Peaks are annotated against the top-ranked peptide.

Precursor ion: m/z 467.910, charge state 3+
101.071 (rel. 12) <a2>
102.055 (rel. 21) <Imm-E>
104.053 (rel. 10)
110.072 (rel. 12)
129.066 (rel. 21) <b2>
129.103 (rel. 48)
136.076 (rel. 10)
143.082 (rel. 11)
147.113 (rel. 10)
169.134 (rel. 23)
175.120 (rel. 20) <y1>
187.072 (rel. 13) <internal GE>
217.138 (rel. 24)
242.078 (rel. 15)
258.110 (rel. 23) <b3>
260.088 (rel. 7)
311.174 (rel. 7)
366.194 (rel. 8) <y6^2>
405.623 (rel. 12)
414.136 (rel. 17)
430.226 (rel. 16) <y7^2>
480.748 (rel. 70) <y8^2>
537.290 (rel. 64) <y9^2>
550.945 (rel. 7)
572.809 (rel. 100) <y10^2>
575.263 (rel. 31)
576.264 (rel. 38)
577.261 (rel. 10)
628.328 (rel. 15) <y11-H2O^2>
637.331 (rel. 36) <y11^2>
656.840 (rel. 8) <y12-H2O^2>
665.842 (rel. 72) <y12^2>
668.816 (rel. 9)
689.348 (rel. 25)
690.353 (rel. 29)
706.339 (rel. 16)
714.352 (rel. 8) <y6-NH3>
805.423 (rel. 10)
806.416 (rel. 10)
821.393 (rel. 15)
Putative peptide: AGEALTQAEEARR
Conf.: 99%
PTMs: none | Elemental formula: C56H96N20O22 | Monoisotopic mass: 1400.7008 Da | Explained intensity: 56% | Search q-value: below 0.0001 | Source protein: Methyl-accepting chemotaxis protein, putative (DVU_2309, Q729P1) | Species: Nitratidesulfovibrio vulgaris | Precursor neutral mass: 1400.708 Da

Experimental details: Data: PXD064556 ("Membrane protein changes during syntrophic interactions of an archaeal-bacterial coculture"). Organisms in this study: Nitratidesulfovibrio vulgaris str. Hildenborough and Methanococcus maripaludis S2. Recorded for this sample: material: whole cells; medium: CCMA medium, anaerobic, 37 °C; time: stationary phase. The digest was prepared with trypsin. Instrument: Orbitrap Exploris 480 (fragmentation by HCD).